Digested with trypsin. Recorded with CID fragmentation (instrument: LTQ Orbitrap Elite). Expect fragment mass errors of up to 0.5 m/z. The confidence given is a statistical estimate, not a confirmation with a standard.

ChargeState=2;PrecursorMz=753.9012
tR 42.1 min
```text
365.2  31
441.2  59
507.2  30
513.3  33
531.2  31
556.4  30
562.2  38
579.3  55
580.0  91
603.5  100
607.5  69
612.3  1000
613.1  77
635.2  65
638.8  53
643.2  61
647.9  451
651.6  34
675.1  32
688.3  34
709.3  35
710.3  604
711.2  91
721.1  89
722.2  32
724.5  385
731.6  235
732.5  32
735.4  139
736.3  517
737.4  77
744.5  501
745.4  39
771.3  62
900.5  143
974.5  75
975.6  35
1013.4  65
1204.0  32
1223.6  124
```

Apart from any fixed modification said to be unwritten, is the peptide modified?
No, none to report.

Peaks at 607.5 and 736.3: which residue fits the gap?
Spacing 128.8 -> glutamate (E), residue mass 129.0.

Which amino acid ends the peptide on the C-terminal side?
The residue is arginine (R).

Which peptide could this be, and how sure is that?
VLAPLLEQSDHER
Match confidence: confident, 99%

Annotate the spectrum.
y3 441.2 | y8++ 507.2 | y4 556.4 | y10-H2O++ 603.5 | b6 607.5 | y10++ 612.3 | y11-H2O++ 638.8 | y5 643.2 | y11++ 647.9 | b7 736.3 | b7 M+1 737.4 | p-H2O++ 744.5 | y6 771.3 | y7 900.5 | y8 1013.4 | y10 1223.6

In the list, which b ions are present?
b6 and b7.

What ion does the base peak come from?
The peak at m/z 612.3 is y10++: the last 10 residues (PLLEQSDHER), charge 2+.

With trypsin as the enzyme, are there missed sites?
The peptide contains none.

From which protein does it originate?
RNA polymerase sigma factor (BAE27_02845, A0A1E7YQ52), residues 198 to 210 (shared; other genes: 1).